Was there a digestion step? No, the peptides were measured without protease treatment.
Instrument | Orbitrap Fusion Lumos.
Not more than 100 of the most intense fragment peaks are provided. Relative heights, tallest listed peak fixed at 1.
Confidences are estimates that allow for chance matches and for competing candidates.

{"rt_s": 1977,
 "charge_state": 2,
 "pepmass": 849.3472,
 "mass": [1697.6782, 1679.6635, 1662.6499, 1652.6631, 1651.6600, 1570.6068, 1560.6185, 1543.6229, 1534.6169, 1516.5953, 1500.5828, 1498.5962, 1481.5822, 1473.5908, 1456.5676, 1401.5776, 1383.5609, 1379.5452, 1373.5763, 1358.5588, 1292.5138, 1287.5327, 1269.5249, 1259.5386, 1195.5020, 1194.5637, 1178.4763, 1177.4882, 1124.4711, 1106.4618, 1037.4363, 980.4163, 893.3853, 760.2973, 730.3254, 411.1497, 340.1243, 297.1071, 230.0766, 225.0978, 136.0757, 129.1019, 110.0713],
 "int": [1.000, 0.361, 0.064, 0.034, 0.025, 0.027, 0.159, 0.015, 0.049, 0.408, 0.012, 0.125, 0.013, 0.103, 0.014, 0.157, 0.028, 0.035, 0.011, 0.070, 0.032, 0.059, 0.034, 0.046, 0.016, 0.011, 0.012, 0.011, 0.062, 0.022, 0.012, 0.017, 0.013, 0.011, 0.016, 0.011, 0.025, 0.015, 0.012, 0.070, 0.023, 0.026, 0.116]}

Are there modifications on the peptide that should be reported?
No, none to report.

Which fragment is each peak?
297.1071 = y2; 411.1497 = y3; 1195.5020 = y10; 1358.5588 = y11; 1473.5908 = y12; 1560.6185 = y13; 225.0978 = b2; 340.1243 = b3; 730.3254 = b6; 893.3853 = b7; 980.4163 = b8; 1037.4363 = b9; 1124.4711 = b10; 1287.5327 = b11; 1401.5776 = b12; 1516.5953 = b13; 1177.4882 = y10-H2O; 1178.4763 = y10-NH3; 1456.5676 = y12-NH3; 1106.4618 = b10-H2O; 1269.5249 = b11-H2O; 1383.5609 = b12-H2O; 1498.5962 = b13-H2O; 1259.5386 = a11; 1373.5763 = a12; 1697.6782 = p; 230.0766 = int(ND); 110.0713 = Imm-H; 136.0757 = Imm-Y

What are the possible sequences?
1) HSDYARYSGSYNDY (0.99)

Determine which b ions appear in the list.
b2, b3, b6, b7, b8, b9, b10, b11, b12 and b13.